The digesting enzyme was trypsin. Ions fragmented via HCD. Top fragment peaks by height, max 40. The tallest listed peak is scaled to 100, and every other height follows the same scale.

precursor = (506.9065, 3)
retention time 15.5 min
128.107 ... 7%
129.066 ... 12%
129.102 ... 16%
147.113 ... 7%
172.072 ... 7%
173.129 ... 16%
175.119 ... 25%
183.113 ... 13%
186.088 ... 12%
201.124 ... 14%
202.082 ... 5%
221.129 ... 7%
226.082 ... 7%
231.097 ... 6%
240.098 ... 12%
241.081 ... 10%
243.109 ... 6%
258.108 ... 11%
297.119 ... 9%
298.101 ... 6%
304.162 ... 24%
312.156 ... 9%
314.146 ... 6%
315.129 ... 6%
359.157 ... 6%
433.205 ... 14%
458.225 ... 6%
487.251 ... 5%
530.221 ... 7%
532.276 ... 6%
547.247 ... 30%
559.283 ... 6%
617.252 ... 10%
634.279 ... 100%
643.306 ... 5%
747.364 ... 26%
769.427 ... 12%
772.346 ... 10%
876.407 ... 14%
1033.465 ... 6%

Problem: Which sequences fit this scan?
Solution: VTEQGQELSNEER
Confidence: near certain

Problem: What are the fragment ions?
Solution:
* 175.119 = y1
* 304.162 = y2
* 433.205 = y3
* 547.247 = y4
* 634.279 = y5
* 747.364 = y6
* 876.407 = y7
* 201.124 = b2
* 458.225 = b4
* 643.306 = b6
* 772.346 = b7
* 530.221 = y4-NH3
* 617.252 = y5-NH3
* 183.113 = b2-H2O
* 312.156 = b3-H2O
* 173.129 = a2
* 186.088 = QG internal
* 202.082 = SN internal
* 231.097 = TE internal
* 240.098 = EQ-H2O internal
* 258.108 = EQ internal
* 297.119 = EQG-H2O internal
* 314.146 = QGQ internal
* 315.129 = EQG internal
* 359.157 = TEQ internal